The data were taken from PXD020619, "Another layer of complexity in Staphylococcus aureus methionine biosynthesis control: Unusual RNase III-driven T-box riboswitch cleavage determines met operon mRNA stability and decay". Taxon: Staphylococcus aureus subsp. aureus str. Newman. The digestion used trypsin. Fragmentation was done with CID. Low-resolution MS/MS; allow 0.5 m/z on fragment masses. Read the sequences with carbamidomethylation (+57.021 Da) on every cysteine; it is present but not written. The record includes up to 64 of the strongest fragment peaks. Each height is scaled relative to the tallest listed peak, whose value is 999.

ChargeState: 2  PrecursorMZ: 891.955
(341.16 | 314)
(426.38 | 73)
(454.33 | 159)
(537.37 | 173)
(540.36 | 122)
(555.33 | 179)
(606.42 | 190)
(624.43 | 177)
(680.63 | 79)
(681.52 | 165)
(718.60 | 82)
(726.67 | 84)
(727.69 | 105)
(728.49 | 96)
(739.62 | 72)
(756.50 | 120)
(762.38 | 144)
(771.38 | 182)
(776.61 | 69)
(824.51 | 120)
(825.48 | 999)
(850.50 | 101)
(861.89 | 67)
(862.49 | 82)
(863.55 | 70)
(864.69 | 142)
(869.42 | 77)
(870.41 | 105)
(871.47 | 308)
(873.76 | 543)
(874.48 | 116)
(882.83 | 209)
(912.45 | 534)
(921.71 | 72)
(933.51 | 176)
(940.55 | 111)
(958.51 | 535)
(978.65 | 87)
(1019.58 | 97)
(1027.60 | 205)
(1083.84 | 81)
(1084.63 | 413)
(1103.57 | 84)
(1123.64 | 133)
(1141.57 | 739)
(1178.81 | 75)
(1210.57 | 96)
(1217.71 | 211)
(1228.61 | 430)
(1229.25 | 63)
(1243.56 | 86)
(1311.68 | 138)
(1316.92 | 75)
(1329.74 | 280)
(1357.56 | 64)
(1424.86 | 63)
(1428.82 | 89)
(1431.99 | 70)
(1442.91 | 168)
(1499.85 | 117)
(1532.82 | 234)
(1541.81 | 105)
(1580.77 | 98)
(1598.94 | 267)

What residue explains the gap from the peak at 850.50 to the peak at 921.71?
The gap amounts to 71.21; the matching residue is alanine (A) at residue mass 71.04.

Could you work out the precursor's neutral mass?
With 1.00728 as the proton mass, (m/z − 1.00728) × 2 = 1781.895 Da.

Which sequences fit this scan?
HLTDVNGIAGYEMQVK[Label:13C(6)15N(2)]
Assignment confidence: 0.99

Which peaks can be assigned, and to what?
y5-H2O (624.43); b6 (680.63); b8 (850.50); y7 (862.49); prec-H2O(2+) (882.83); b9 (921.71); y8 (933.51); b10 (978.65); y10 (1103.57); b11-H2O (1123.64); b11 (1141.57); y11 (1217.71); y12 (1316.92); y13 (1431.99); y14 (1532.82)

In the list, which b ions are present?
b6, b8, b9, b10 and b11.

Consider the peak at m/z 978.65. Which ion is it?
The peak at m/z 978.65 comes from b10, that is, the first 10 residues (HLTDVNGIAG), charge 1+.

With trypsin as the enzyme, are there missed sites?
It has none.